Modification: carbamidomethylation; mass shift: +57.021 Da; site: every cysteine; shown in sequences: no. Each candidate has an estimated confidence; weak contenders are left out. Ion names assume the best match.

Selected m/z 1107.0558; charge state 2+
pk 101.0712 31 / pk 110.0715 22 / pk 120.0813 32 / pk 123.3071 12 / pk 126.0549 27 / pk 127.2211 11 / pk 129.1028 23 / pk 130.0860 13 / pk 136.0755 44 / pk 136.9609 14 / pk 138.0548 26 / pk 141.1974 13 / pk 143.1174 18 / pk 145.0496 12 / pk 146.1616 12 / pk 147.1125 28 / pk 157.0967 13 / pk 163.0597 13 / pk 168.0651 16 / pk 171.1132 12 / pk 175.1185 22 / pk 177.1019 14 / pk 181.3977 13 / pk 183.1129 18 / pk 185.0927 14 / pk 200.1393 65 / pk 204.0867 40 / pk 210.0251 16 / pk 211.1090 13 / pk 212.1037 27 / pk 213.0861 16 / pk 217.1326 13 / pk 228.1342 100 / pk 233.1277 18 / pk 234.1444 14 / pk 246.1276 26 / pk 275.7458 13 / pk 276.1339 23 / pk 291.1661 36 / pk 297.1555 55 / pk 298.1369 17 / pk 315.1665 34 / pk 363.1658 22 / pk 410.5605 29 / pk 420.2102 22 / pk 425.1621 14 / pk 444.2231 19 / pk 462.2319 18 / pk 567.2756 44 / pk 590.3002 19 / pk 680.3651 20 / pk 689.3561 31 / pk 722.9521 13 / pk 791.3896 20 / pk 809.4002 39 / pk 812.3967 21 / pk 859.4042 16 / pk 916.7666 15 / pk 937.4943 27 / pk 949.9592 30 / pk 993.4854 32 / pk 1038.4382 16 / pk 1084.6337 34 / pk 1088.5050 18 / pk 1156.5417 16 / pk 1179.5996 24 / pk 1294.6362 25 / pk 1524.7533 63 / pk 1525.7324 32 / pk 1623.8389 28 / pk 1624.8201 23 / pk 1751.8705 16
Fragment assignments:
  147.1125 y1+ +K
  234.1444 y2+ +S
  291.1661 y3+ +G
  420.2102 y4+ +E
  567.2756 y5+ +F
  680.3651 y6+ +I
  809.4002 y7+ +E
  937.4943 y8+ +K
  1294.6362 y11+ +DEL
  1524.7533 y13+ +TE
  1623.8389 y14+ +V
  812.3967 y14++
  1751.8705 y15+ +Q
  949.9592 y16++ +F
  993.4854 y17++ +S
  228.1342 b2+ +NL
  315.1665 b3+ +S
  462.2319 b4+ +F
  590.3002 b5+ +Q
  689.3561 b6+ +V
  129.1028 y1-H2O+
  130.0860 y1-NH3+
  791.3896 y7-H2O+
  211.1090 b2-NH3+
  297.1555 b3-H2O+
  298.1369 b3-NH3+
  444.2231 b4-H2O+
  200.1393 a2+
  276.1339 internal FQ
  363.1658 internal SFQ
  101.0712 Q immonium
  120.0813 F immonium
Shortlist: {"NLSFQVTEDELKEIFEGSK": "confident, 99%"}
Mods: none
Formula: C98H153N23O35
Theoretical neutral mass: 2212.0899 Da
Error: +3.2 ppm
Intensity explained: 56%
Cleavages seen: 14 of 18
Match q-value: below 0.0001
Order not shown by the fragments: N1-L2, T7-E8, D9-L11

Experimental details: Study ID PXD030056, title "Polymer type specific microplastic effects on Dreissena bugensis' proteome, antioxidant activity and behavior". organism=Dreissena rostriformis bugensis. Sample details: material: digestive gland. The protein sample was treated with trypsin for digestion. Instrument = Q Exactive HF-X.